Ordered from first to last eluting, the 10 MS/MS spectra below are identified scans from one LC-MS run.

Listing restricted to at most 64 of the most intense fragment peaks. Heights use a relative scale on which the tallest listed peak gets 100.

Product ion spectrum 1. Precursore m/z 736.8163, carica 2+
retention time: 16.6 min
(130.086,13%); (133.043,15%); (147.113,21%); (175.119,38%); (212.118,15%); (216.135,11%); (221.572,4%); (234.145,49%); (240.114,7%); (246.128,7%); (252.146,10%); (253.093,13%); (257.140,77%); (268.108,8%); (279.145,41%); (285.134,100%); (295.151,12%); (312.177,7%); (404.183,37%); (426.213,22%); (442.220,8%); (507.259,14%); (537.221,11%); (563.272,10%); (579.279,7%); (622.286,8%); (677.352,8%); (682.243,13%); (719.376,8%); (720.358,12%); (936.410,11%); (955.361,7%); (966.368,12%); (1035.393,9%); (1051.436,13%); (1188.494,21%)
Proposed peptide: HFHDANEDC[+57.0215]ISK
Estimated probability: 99%
Molecular formula: C61H89N19O22S
Intensity explained: 63%
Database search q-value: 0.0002
From protein: C-type lectin domain family 3 member A (CLEC3A, F7CAX0)
Labelled peaks:
(130.086,13%) <y1-NH3>; (133.043,15%) <imm. C(cam)>; (147.113,21%) <y1>; (175.119,38%) <unknown>; (212.118,15%) <unknown>; (216.135,11%) <y2-H2O>; (221.572,4%) <unknown>; (234.145,49%) <y2>; (240.114,7%) <unknown>; (246.128,7%) <unknown>; (252.146,10%) <unknown>; (253.093,13%) <int HD>; (257.140,77%) <a2>; (268.108,8%) <unknown>; (279.145,41%) <unknown>; (285.134,100%) <b2>; (295.151,12%) <unknown>; (312.177,7%) <unknown>; (404.183,37%) <b3-H2O>; (426.213,22%) <unknown>; (442.220,8%) <unknown>; (507.259,14%) <y4>; (537.221,11%) <b4>; (563.272,10%) <unknown>; (579.279,7%) <unknown>; (622.286,8%) <y5>; (677.352,8%) <unknown>; (682.243,13%) <unknown>; (719.376,8%) <unknown>; (720.358,12%) <unknown>; (936.410,11%) <y8>; (955.361,7%) <unknown>; (966.368,12%) <b8>; (1035.393,9%) <unknown>; (1051.436,13%) <y9>; (1188.494,21%) <y10>

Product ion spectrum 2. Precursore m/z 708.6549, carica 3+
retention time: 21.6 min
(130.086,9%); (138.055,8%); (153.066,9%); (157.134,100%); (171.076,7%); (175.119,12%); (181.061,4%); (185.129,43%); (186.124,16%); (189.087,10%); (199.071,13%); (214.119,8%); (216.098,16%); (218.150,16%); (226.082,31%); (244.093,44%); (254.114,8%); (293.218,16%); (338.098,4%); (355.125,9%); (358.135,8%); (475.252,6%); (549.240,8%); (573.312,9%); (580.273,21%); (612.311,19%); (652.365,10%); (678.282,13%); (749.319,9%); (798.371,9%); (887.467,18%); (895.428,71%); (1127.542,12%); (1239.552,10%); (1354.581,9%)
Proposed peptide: ALENENVDTNEPGEHQEAK
Estimated probability: 90%
Molecular formula: C86H134N26O37
Intensity explained: 71%
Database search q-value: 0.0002
From protein: SPARC (SPARCL1, F6Z1X6)
Labelled peaks:
(130.086,9%) <y1-NH3>; (138.055,8%) <unknown>; (153.066,9%) <unknown>; (157.134,100%) <a2>; (171.076,7%) <unknown>; (175.119,12%) <unknown>; (181.061,4%) <unknown>; (185.129,43%) <b2>; (186.124,16%) <int NV-CO>; (189.087,10%) <unknown>; (199.071,13%) <unknown>; (214.119,8%) <int NV>; (216.098,16%) <int TN>; (218.150,16%) <y2>; (226.082,31%) <int EN-H2O>; (244.093,44%) <int EN>; (254.114,8%) <unknown>; (293.218,16%) <unknown>; (338.098,4%) <unknown>; (355.125,9%) <unknown>; (358.135,8%) <int NEN>; (475.252,6%) <y4>; (549.240,8%) <int PGEHQ>; (573.312,9%) <unknown>; (580.273,21%) <unknown>; (612.311,19%) <y5>; (652.365,10%) <unknown>; (678.282,13%) <int PGEHQE>; (749.319,9%) <unknown>; (798.371,9%) <y7>; (887.467,18%) <unknown>; (895.428,71%) <y8>; (1127.542,12%) <unknown>; (1239.552,10%) <y11>; (1354.581,9%) <y12>

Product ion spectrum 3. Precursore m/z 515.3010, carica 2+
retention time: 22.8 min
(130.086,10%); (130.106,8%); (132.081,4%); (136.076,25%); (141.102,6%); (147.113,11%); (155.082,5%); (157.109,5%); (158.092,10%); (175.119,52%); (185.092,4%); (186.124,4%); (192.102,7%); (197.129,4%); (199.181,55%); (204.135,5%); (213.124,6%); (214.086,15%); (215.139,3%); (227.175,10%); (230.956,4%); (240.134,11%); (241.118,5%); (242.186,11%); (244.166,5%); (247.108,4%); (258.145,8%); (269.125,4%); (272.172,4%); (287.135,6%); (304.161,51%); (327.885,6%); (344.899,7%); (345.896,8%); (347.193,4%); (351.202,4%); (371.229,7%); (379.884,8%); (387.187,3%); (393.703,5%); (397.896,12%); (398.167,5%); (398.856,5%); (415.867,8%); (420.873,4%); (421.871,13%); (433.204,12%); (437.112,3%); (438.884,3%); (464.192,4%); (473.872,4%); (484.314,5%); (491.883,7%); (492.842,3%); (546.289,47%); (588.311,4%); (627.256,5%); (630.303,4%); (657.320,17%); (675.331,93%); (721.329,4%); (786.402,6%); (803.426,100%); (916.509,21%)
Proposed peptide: ILKEIEER
Estimated probability: 99%
Molecular formula: C45H80N12O15
Intensity explained: 66%
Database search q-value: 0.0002
Labelled peaks:
(130.086,10%) <unknown>; (130.106,8%) <unknown>; (132.081,4%) <unknown>; (136.076,25%) <unknown>; (141.102,6%) <unknown>; (147.113,11%) <unknown>; (155.082,5%) <unknown>; (157.109,5%) <y1-H2O>; (158.092,10%) <y1-NH3>; (175.119,52%) <y1>; (185.092,4%) <unknown>; (186.124,4%) <unknown>; (192.102,7%) <unknown>; (197.129,4%) <unknown>; (199.181,55%) <a2>; (204.135,5%) <unknown>; (213.124,6%) <unknown>; (214.086,15%) <unknown>; (215.139,3%) <unknown>; (227.175,10%) <b2>; (230.956,4%) <unknown>; (240.134,11%) <int KE-H2O>; (241.118,5%) <unknown>; (242.186,11%) <int LK>; (244.166,5%) <unknown>; (247.108,4%) <unknown>; (258.145,8%) <int KE>; (269.125,4%) <unknown>; (272.172,4%) <unknown>; (287.135,6%) <y2-NH3>; (304.161,51%) <y2>; (327.885,6%) <unknown>; (344.899,7%) <unknown>; (345.896,8%) <unknown>; (347.193,4%) <unknown>; (351.202,4%) <unknown>; (371.229,7%) <int LKE>; (379.884,8%) <unknown>; (387.187,3%) <unknown>; (393.703,5%) <y6-NH3++>; (397.896,12%) <unknown>; (398.167,5%) <unknown>; (398.856,5%) <unknown>; (415.867,8%) <unknown>; (420.873,4%) <unknown>; (421.871,13%) <unknown>; (433.204,12%) <y3>; (437.112,3%) <unknown>; (438.884,3%) <unknown>; (464.192,4%) <unknown>; (473.872,4%) <unknown>; (484.314,5%) <b4>; (491.883,7%) <unknown>; (492.842,3%) <unknown>; (546.289,47%) <y4>; (588.311,4%) <unknown>; (627.256,5%) <unknown>; (630.303,4%) <unknown>; (657.320,17%) <y5-H2O>; (675.331,93%) <y5>; (721.329,4%) <unknown>; (786.402,6%) <y6-NH3>; (803.426,100%) <y6>; (916.509,21%) <y7>

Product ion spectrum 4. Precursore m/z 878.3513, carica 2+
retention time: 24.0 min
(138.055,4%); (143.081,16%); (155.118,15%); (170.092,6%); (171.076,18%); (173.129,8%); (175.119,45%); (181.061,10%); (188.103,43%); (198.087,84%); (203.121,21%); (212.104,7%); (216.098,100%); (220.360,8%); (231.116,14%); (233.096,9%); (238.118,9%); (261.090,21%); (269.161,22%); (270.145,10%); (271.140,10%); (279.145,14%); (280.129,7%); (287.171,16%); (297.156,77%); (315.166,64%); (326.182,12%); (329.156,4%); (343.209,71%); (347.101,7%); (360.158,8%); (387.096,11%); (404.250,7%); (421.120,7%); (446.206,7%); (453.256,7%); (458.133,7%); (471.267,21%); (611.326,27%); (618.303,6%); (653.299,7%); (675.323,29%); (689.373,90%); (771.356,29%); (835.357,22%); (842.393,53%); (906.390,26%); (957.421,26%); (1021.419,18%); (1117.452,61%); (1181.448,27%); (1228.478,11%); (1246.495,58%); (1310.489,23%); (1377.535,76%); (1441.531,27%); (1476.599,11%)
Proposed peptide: NTVMEC[+57.0215]DAC[+57.0215]GM[+15.9949]QPAR
Estimated probability: 99%
Molecular formula: C66H110N22O26S4
Intensity explained: 79%
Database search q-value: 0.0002
From protein: Cartilage oligomeric matrix protein (COMP, F6U3D3)
Labelled peaks:
(138.055,4%) <unknown>; (143.081,16%) <unknown>; (155.118,15%) <unknown>; (170.092,6%) <unknown>; (171.076,18%) <unknown>; (173.129,8%) <unknown>; (175.119,45%) <y1>; (181.061,10%) <unknown>; (188.103,43%) <a2>; (198.087,84%) <b2-H2O>; (203.121,21%) <int VM-CO>; (212.104,7%) <unknown>; (216.098,100%) <b2>; (220.360,8%) <unknown>; (231.116,14%) <int VM>; (233.096,9%) <int ME-CO>; (238.118,9%) <unknown>; (261.090,21%) <int ME>; (269.161,22%) <unknown>; (270.145,10%) <unknown>; (271.140,10%) <unknown>; (279.145,14%) <unknown>; (280.129,7%) <unknown>; (287.171,16%) <a3>; (297.156,77%) <b3-H2O>; (315.166,64%) <b3>; (326.182,12%) <y3-NH3>; (329.156,4%) <unknown>; (343.209,71%) <y3>; (347.101,7%) <int C[+57.0215]DA>; (360.158,8%) <int VME>; (387.096,11%) <unknown>; (404.250,7%) <unknown>; (421.120,7%) <int MEC[+57.0215]>; (446.206,7%) <b4>; (453.256,7%) <y4-H2O>; (458.133,7%) <unknown>; (471.267,21%) <y4>; (611.326,27%) <y6-CH4SO>; (618.303,6%) <y5>; (653.299,7%) <unknown>; (675.323,29%) <y6>; (689.373,90%) <unknown>; (771.356,29%) <y7-CH4SO>; (835.357,22%) <y7>; (842.393,53%) <y8-CH4SO>; (906.390,26%) <y8>; (957.421,26%) <y9-CH4SO>; (1021.419,18%) <y9>; (1117.452,61%) <y10-CH4SO>; (1181.448,27%) <y10>; (1228.478,11%) <unknown>; (1246.495,58%) <y11-CH4SO>; (1310.489,23%) <y11>; (1377.535,76%) <y12-CH4SO>; (1441.531,27%) <y12>; (1476.599,11%) <y13-CH4SO>

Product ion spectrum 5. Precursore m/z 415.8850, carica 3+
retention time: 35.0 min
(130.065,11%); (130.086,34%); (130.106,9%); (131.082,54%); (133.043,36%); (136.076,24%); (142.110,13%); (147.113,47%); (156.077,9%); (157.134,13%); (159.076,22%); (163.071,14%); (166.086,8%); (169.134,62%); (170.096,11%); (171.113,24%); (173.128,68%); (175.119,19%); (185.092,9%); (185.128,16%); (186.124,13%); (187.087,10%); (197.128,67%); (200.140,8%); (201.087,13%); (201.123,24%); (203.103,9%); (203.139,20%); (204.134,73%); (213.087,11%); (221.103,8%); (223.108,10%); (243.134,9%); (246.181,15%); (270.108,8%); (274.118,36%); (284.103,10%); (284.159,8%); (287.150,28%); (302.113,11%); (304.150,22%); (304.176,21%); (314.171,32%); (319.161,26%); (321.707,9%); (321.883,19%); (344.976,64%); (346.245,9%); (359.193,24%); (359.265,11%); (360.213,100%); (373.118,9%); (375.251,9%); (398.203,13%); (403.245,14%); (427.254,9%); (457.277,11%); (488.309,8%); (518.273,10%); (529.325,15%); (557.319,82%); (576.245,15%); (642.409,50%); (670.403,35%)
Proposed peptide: FRVPGLC[+57.0215]PDGK
Estimated probability: 99%
Molecular formula: C55H88N16O15S
Intensity explained: 35%
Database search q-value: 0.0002
From protein: Cartilage intermediate layer protein (CILP, F7C2J3)
Labelled peaks:
(130.065,11%) <unknown>; (130.086,34%) <y1-NH3>; (130.106,9%) <unknown>; (131.082,54%) <unknown>; (133.043,36%) <imm. C(cam)>; (136.076,24%) <unknown>; (142.110,13%) <unknown>; (147.113,47%) <y1>; (156.077,9%) <unknown>; (157.134,13%) <unknown>; (159.076,22%) <unknown>; (163.071,14%) <unknown>; (166.086,8%) <unknown>; (169.134,62%) <unknown>; (170.096,11%) <unknown>; (171.113,24%) <unknown>; (173.128,68%) <unknown>; (175.119,19%) <unknown>; (185.092,9%) <unknown>; (185.128,16%) <unknown>; (186.124,13%) <y2-H2O>; (187.087,10%) <unknown>; (197.128,67%) <unknown>; (200.140,8%) <unknown>; (201.087,13%) <unknown>; (201.123,24%) <unknown>; (203.103,9%) <unknown>; (203.139,20%) <unknown>; (204.134,73%) <y2>; (213.087,11%) <unknown>; (221.103,8%) <unknown>; (223.108,10%) <unknown>; (243.134,9%) <unknown>; (246.181,15%) <unknown>; (270.108,8%) <int PDG>; (274.118,36%) <unknown>; (284.103,10%) <unknown>; (284.159,8%) <unknown>; (287.150,28%) <b2-NH3>; (302.113,11%) <unknown>; (304.150,22%) <unknown>; (304.176,21%) <b2>; (314.171,32%) <unknown>; (319.161,26%) <y3>; (321.707,9%) <unknown>; (321.883,19%) <unknown>; (344.976,64%) <unknown>; (346.245,9%) <unknown>; (359.193,24%) <unknown>; (359.265,11%) <unknown>; (360.213,100%) <unknown>; (373.118,9%) <int C[+57.0215]PD>; (375.251,9%) <a3>; (398.203,13%) <y4-H2O>; (403.245,14%) <b3>; (427.254,9%) <unknown>; (457.277,11%) <unknown>; (488.309,8%) <unknown>; (518.273,10%) <unknown>; (529.325,15%) <a5>; (557.319,82%) <b5>; (576.245,15%) <y5>; (642.409,50%) <a6>; (670.403,35%) <b6>

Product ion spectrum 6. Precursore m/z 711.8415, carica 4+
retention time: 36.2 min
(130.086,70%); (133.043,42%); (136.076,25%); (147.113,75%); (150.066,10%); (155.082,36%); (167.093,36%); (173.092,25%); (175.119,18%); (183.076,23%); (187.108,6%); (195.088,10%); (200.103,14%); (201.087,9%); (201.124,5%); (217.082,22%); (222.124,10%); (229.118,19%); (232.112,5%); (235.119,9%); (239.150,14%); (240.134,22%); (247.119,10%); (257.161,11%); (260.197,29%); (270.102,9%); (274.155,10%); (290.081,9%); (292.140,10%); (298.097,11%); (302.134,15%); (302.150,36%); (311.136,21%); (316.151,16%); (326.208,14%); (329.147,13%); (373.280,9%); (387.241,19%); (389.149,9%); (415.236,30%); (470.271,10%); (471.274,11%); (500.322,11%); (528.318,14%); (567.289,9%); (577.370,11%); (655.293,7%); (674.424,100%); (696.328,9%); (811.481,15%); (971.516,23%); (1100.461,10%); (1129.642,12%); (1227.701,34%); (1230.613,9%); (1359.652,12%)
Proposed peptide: EAQKQEYGHSEVVEC[+57.0215]VC[+57.0215]HPGFLLK
Estimated probability: 90%
Molecular formula: C124H190N34O39S2
Intensity explained: 77%
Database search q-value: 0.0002
From protein: Complement factor H (CFH, F7E3H8)
Labelled peaks:
(130.086,70%) <y1-NH3>; (133.043,42%) <imm. C(cam)>; (136.076,25%) <imm. Y>; (147.113,75%) <y1>; (150.066,10%) <unknown>; (155.082,36%) <int PG>; (167.093,36%) <int GH-CO>; (173.092,25%) <a2>; (175.119,18%) <unknown>; (183.076,23%) <b2-H2O>; (187.108,6%) <unknown>; (195.088,10%) <int GH>; (200.103,14%) <int AQ>; (201.087,9%) <b2>; (201.124,5%) <int EV-CO>; (217.082,22%) <int SE>; (222.124,10%) <unknown>; (229.118,19%) <int EV>; (232.112,5%) <unknown>; (235.119,9%) <int HP>; (239.150,14%) <unknown>; (240.134,22%) <unknown>; (247.119,10%) <unknown>; (257.161,11%) <int QK>; (260.197,29%) <y2>; (270.102,9%) <int C[+57.0215]H-CO>; (274.155,10%) <unknown>; (290.081,9%) <int EC[+57.0215]>; (292.140,10%) <int HPG>; (298.097,11%) <int C[+57.0215]H>; (302.134,15%) <unknown>; (302.150,36%) <int PGF>; (311.136,21%) <b3-H2O>; (316.151,16%) <int SEV>; (326.208,14%) <unknown>; (329.147,13%) <b3>; (373.280,9%) <y3>; (387.241,19%) <unknown>; (389.149,9%) <int VEC[+57.0215]>; (415.236,30%) <int PGFL>; (470.271,10%) <unknown>; (471.274,11%) <unknown>; (500.322,11%) <unknown>; (528.318,14%) <int PGFLL>; (567.289,9%) <b5-H2O>; (577.370,11%) <y5>; (655.293,7%) <unknown>; (674.424,100%) <y6>; (696.328,9%) <b6-H2O>; (811.481,15%) <y7>; (971.516,23%) <y8>; (1100.461,10%) <unknown>; (1129.642,12%) <unknown>; (1227.701,34%) <unknown>; (1230.613,9%) <y10>; (1359.652,12%) <y11>

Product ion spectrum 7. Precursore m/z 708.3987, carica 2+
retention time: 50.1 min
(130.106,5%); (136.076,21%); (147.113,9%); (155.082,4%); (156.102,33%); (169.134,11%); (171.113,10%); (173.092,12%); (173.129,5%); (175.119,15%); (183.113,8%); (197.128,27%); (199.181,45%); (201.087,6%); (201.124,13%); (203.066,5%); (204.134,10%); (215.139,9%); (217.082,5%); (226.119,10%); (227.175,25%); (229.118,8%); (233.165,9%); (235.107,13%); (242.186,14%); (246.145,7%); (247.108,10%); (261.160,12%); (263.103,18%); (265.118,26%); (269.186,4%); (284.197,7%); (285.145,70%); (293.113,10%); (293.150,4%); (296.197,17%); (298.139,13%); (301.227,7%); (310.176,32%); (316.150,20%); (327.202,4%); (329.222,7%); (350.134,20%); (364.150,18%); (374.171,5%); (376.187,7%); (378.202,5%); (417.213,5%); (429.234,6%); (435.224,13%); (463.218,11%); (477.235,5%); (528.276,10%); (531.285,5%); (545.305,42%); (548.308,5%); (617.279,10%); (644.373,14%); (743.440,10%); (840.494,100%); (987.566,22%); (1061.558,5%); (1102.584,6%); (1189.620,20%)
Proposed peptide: LLSDFPVVPTATR
Estimated probability: 99%
Molecular formula: C65H106N16O19
Intensity explained: 42%
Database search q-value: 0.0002
From protein: Sushi, von Willebrand factor type A, EGF and pentraxin domain-containing protein 1 (SVEP1, F6Z058)
Labelled peaks:
(130.106,5%) <unknown>; (136.076,21%) <unknown>; (147.113,9%) <unknown>; (155.082,4%) <unknown>; (156.102,33%) <unknown>; (169.134,11%) <unknown>; (171.113,10%) <unknown>; (173.092,12%) <unknown>; (173.129,5%) <unknown>; (175.119,15%) <y1>; (183.113,8%) <unknown>; (197.128,27%) <unknown>; (199.181,45%) <a2>; (201.087,6%) <unknown>; (201.124,13%) <unknown>; (203.066,5%) <unknown>; (204.134,10%) <unknown>; (215.139,9%) <unknown>; (217.082,5%) <unknown>; (226.119,10%) <unknown>; (227.175,25%) <b2>; (229.118,8%) <unknown>; (233.165,9%) <unknown>; (235.107,13%) <unknown>; (242.186,14%) <unknown>; (246.145,7%) <unknown>; (247.108,10%) <unknown>; (261.160,12%) <unknown>; (263.103,18%) <unknown>; (265.118,26%) <unknown>; (269.186,4%) <unknown>; (284.197,7%) <unknown>; (285.145,70%) <unknown>; (293.113,10%) <unknown>; (293.150,4%) <unknown>; (296.197,17%) <b3-H2O>; (298.139,13%) <int LSD-H2O>; (301.227,7%) <unknown>; (310.176,32%) <unknown>; (316.150,20%) <int LSD>; (327.202,4%) <unknown>; (329.222,7%) <unknown>; (350.134,20%) <int SDF>; (364.150,18%) <unknown>; (374.171,5%) <unknown>; (376.187,7%) <unknown>; (378.202,5%) <unknown>; (417.213,5%) <unknown>; (429.234,6%) <b4>; (435.224,13%) <unknown>; (463.218,11%) <int LSDF>; (477.235,5%) <unknown>; (528.276,10%) <y5-NH3>; (531.285,5%) <unknown>; (545.305,42%) <y5>; (548.308,5%) <unknown>; (617.279,10%) <unknown>; (644.373,14%) <y6>; (743.440,10%) <y7>; (840.494,100%) <y8>; (987.566,22%) <y9>; (1061.558,5%) <unknown>; (1102.584,6%) <y10>; (1189.620,20%) <y11>

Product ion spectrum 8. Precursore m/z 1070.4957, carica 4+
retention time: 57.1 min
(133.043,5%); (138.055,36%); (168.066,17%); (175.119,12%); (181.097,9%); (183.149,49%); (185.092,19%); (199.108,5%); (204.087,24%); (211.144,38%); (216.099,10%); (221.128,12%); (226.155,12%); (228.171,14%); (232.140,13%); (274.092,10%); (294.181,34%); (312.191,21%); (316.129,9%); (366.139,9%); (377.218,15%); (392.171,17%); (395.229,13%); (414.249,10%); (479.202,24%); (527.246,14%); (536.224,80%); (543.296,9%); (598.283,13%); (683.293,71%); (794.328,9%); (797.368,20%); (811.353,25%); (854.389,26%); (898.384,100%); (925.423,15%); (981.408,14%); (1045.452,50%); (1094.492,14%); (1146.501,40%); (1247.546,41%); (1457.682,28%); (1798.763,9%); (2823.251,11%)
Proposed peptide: VKWEYC[+57.0215]DISAC[+57.0215]SALDVAGPKEDPTEPLTTFSQFGSC[+57.0215]GR
Estimated probability: 90%
Molecular formula: C185H280N48O63S3
Intensity explained: 70%
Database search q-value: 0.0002
From protein: Factor VII-activating protease (HABP2, A0A5F5PJC3)
Labelled peaks:
(133.043,5%) <imm. C(cam)>; (138.055,36%) <unknown>; (168.066,17%) <unknown>; (175.119,12%) <y1>; (181.097,9%) <int PT-H2O>; (183.149,49%) <unknown>; (185.092,19%) <unknown>; (199.108,5%) <int PT>; (204.087,24%) <unknown>; (211.144,38%) <b2-NH3>; (216.099,10%) <int SQ>; (221.128,12%) <unknown>; (226.155,12%) <int PK>; (228.171,14%) <b2>; (232.140,13%) <y2>; (274.092,10%) <unknown>; (294.181,34%) <int PLT-H2O>; (312.191,21%) <int PLT>; (316.129,9%) <int WE>; (366.139,9%) <unknown>; (377.218,15%) <unknown>; (392.171,17%) <y3>; (395.229,13%) <unknown>; (414.249,10%) <b3>; (479.202,24%) <y4>; (527.246,14%) <unknown>; (536.224,80%) <y5>; (543.296,9%) <b4>; (598.283,13%) <unknown>; (683.293,71%) <y6>; (794.328,9%) <y7-NH3>; (797.368,20%) <unknown>; (811.353,25%) <y7>; (854.389,26%) <unknown>; (898.384,100%) <y8>; (925.423,15%) <unknown>; (981.408,14%) <b7>; (1045.452,50%) <y9>; (1094.492,14%) <b8>; (1146.501,40%) <y10>; (1247.546,41%) <y11>; (1457.682,28%) <y13>; (1798.763,9%) <b15>; (2823.251,11%) <unknown>

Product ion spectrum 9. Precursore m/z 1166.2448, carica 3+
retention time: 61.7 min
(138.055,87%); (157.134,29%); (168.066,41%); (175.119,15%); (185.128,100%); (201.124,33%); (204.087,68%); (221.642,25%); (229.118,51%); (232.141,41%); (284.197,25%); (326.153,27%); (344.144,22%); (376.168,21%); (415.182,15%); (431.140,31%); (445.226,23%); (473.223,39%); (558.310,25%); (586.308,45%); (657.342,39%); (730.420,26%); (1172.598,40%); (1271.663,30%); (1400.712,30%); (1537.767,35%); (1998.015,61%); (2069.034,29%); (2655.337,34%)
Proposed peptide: IAVEDADEPPMFLAPSYIHEVQENAAAGTVVGR
Estimated probability: 90%
Molecular formula: C154H238N40O51S
Intensity explained: 72%
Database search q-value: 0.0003
From protein: Cadherin 11 (CDH11, B8K205)
Labelled peaks:
(138.055,87%) <unknown>; (157.134,29%) <a2>; (168.066,41%) <unknown>; (175.119,15%) <y1>; (185.128,100%) <b2>; (201.124,33%) <int TV>; (204.087,68%) <unknown>; (221.642,25%) <unknown>; (229.118,51%) <int VE>; (232.141,41%) <y2>; (284.197,25%) <b3>; (326.153,27%) <int PPM>; (344.144,22%) <int VED>; (376.168,21%) <int PMF>; (415.182,15%) <int AVED>; (431.140,31%) <int EDAD>; (445.226,23%) <unknown>; (473.223,39%) <int PPMF>; (558.310,25%) <unknown>; (586.308,45%) <int PPMFL>; (657.342,39%) <int PPMFLA>; (730.420,26%) <y8>; (1172.598,40%) <y12>; (1271.663,30%) <y13>; (1400.712,30%) <y14>; (1537.767,35%) <y15>; (1998.015,61%) <y19>; (2069.034,29%) <y20>; (2655.337,34%) <unknown>

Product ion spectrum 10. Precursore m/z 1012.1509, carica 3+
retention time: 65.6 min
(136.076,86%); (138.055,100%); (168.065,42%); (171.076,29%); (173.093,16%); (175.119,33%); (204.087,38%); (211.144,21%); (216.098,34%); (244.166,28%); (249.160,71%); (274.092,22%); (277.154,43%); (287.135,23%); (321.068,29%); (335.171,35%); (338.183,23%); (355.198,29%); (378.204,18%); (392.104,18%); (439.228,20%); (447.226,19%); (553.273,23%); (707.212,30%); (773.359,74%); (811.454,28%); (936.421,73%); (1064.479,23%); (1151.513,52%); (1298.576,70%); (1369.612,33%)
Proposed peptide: LYTSPTWSASITAASQAFSQYGYNTYR
Estimated probability: 90%
Molecular formula: C138H196N34O44
Intensity explained: 62%
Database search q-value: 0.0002
From protein: Galectin-3-binding protein (LGALS3BP, A0A3Q2I8H8)
Labelled peaks:
(136.076,86%) <imm. Y>; (138.055,100%) <unknown>; (168.065,42%) <unknown>; (171.076,29%) <unknown>; (173.093,16%) <int TA>; (175.119,33%) <y1>; (204.087,38%) <unknown>; (211.144,21%) <unknown>; (216.098,34%) <int SQ>; (244.166,28%) <unknown>; (249.160,71%) <a2>; (274.092,22%) <unknown>; (277.154,43%) <b2>; (287.135,23%) <int ASQ>; (321.068,29%) <unknown>; (335.171,35%) <unknown>; (338.183,23%) <y2>; (355.198,29%) <unknown>; (378.204,18%) <b3>; (392.104,18%) <unknown>; (439.228,20%) <y3>; (447.226,19%) <b4-H2O>; (553.273,23%) <y4>; (707.212,30%) <unknown>; (773.359,74%) <y6>; (811.454,28%) <unknown>; (936.421,73%) <y7>; (1064.479,23%) <y8>; (1151.513,52%) <y9>; (1298.576,70%) <y10>; (1369.612,33%) <y11>

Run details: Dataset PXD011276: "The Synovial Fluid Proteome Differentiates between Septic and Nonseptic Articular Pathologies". The sample was taken from Equus caballus. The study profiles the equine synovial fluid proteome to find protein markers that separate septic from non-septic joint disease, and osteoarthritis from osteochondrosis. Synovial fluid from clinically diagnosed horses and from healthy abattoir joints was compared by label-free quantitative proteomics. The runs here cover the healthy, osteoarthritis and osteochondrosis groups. The sample: material: synovial fluid; health: osteochondrosis; extract: ProteoMiner low-abundance protein enrichment, on-bead tryptic digest. Peptides were produced with trypsin as the protease. Analysis was carried out on Q Exactive.